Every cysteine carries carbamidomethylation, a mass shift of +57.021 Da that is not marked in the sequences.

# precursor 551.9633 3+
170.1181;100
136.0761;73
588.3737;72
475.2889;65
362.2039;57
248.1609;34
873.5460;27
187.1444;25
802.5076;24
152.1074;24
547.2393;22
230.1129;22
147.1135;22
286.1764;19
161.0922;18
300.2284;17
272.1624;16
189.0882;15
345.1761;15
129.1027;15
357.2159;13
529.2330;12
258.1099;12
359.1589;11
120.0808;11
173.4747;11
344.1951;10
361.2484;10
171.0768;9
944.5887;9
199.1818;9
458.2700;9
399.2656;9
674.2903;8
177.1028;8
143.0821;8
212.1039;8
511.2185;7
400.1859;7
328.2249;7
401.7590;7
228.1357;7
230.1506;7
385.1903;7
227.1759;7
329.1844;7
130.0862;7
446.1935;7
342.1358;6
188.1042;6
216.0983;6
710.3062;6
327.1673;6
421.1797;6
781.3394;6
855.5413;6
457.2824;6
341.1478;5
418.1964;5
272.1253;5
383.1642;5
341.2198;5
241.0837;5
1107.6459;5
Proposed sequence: TSTQEYAAK[hydroxyisobutyryl]IINTK
Confidence: 0.90
Lower-ranked matches: -
Modified residues: hydroxyisobutyrylation on K9
Calculated monoisotopic mass: 1652.8621 Da
Error: +3.6 ppm
Explained intensity: 74%
Precursor neutral mass: 1652.868 Da
Residues the ladder does not order: T1-S2, T3-Q4
Labelled peaks: 136.08 (Y immonium); 588.37 (y_5); 475.29 (y_4); 362.20 (y_3); 248.16 (y_2); 873.55 (y_7); 802.51 (y_6); 547.24 (b_5); 230.11 (internal TQ); 147.11 (y_1); 286.18 (y_5-NH3^2); 161.09 (a_2); 300.23 (internal K[hydroxyisobutyryl]I-CO); 189.09 (b_2); 345.18 (y_3-NH3); 129.10 (y_1-H2O); 357.22 (internal AAK[hydroxyisobutyryl]); 529.23 (b_5-H2O); 258.11 (internal QE); 359.16 (internal TQE); 344.20 (y_3-H2O); 171.08 (b_2-H2O); 944.59 (y_8); 199.18 (internal II-CO); 399.27 (internal AK[hydroxyisobutyryl]I); 143.08 (internal AA); 212.10 (internal TQ-H2O); 400.19 (b_4-H2O); 328.22 (internal K[hydroxyisobutyryl]I); 401.76 (y_6^2); 228.14 (internal IN); 230.15 (y_2-H2O); 227.18 (internal II); 329.18 (internal INT); 130.09 (y_1-NH3); 446.19 (internal STQE); 188.10 (internal NT-CO); 216.10 (internal NT); 710.31 (b_6); 781.34 (b_7); 855.54 (y_7-H2O); 457.28 (y_4-H2O); 341.15 (internal TQE-H2O); 418.20 (b_4); 272.13 (b_3-H2O); 341.22 (internal IIN); 1107.65 (y_9)

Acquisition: Species: Mus musculus. The sample was digested using trypsin. How were the spectra acquired? On Q Exactive Plus, using HCD.